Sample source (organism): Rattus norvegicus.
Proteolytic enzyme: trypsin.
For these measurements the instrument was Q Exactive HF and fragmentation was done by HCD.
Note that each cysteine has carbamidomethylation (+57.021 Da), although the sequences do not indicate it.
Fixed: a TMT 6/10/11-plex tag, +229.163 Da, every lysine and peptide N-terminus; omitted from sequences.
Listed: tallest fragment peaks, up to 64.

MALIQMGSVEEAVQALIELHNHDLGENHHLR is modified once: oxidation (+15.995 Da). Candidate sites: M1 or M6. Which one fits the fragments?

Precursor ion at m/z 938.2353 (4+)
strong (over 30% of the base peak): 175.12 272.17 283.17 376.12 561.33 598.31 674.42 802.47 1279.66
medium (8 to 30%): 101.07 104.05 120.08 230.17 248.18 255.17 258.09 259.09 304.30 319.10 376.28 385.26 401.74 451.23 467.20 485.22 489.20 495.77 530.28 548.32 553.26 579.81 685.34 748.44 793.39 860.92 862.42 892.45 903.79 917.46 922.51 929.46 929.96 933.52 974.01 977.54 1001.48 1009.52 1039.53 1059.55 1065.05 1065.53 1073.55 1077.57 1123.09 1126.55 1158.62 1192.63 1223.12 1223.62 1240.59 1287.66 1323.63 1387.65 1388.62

The signal assigned to b_3+ at 561.33, b_4+ at 674.42 and b_5+ at 802.47 is compatible with M1 and not with M6. So it is M1: M[+15.9949]ALIQMGSVEEAVQALIELHNHDLGENHHLR.

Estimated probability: 99%
Identified fragments: 175.12 [y_1+], 862.42 [y_7+], 860.92 [y_14++], 917.46 [y_15++], 974.01 [y_16++], 1009.52 [y_17++], 1073.55 [y_18++], 1123.09 [y_19++], 1158.62 [y_20++], 1223.12 [y_21++], 1287.66 [y_22++], 561.33 [b_3+], 674.42 [b_4+], 802.47 [b_5+], 933.52 [b_6+], 1077.57 [b_8+], 1192.63 [b_30+++], 1323.63 [y_11-H2O+], 1065.05 [y_18-NH3++], 1059.55 [b_8-H2O+], 101.07 [imm. Q], 104.05 [imm. M], 230.17 [tag ion], 1223.62 [y_21++ 13C]